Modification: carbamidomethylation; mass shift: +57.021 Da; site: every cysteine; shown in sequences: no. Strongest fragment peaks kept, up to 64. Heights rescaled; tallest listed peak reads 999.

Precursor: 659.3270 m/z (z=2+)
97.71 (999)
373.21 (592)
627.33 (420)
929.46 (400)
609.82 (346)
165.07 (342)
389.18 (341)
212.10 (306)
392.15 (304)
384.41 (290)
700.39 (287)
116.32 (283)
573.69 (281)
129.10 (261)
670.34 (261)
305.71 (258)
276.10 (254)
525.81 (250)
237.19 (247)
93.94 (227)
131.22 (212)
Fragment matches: none made
Leading candidate: no confident match

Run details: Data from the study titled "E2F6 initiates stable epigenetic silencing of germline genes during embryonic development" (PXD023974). Origin (species): Mus musculus. Sample conditions: strain: E14TG2a embryonic stem cells; material: nuclear extract; genotype: control (no tagged E2F6); treatment: anti-HA immunoprecipitation. Data were collected on Q Exactive Plus.